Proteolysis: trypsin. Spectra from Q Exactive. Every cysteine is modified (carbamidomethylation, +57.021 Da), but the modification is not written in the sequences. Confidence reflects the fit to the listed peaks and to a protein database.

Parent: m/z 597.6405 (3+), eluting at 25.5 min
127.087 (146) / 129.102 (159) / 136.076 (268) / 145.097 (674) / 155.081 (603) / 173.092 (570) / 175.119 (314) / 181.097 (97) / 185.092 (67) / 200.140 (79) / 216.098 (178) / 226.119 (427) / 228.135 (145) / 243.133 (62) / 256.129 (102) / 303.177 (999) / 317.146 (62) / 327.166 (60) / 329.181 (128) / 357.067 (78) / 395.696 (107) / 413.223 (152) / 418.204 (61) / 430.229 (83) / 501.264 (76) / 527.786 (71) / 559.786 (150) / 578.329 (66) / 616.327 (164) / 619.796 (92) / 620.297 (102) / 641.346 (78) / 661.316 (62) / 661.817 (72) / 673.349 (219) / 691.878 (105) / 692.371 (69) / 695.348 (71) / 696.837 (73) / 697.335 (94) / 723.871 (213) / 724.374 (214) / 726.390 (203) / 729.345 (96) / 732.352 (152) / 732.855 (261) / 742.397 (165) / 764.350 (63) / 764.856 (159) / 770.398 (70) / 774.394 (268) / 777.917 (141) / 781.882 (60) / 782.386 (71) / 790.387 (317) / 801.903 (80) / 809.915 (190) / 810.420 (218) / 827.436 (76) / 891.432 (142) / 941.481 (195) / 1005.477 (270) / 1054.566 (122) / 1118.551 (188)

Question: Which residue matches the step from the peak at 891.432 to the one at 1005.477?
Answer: A gap of 114.045 fits asparagine (N), residue mass 114.043.

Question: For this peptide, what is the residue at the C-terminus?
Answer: That is arginine (R).

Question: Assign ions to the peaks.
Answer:
175.119: y1
303.177: y2
418.204: y3
790.387: y6
395.696: y6++
891.432: y7
1005.477: y8
1118.551: y9
559.786: y9++
616.327: y10++
723.871: y12++
774.394: y13++
809.915: y14++
173.092: b2
673.349: b7
726.390: y6-CH4SO
827.436: y7-CH4SO
941.481: y8-CH4SO
1054.566: y9-CH4SO
527.786: y9-CH4SO++
742.397: y13-CH4SO++
777.917: y14-CH4SO++
155.081: b2-H2O
226.119: b3-H2O
327.166: b4-H2O
145.097: a2
200.140: internal-NL-CO
216.098: internal-TN
228.135: internal-NL
317.146: internal-TTN
329.181: internal-TNL
430.229: internal-TTNL
724.374: y12++ isotope
810.420: y14++ isotope

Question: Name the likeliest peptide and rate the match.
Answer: ATATTNLLNTPM(ox)KDQR
Chance of being right: 99%

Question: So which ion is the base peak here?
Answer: You are looking at y2 at m/z 303.177, which corresponds to the last 2 residues (QR), charge 1+.

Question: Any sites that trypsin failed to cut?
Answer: 1, after K13.

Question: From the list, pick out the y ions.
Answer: y1, y2, y3, y6, y7, y8, y9, y10, y12, y13 and y14.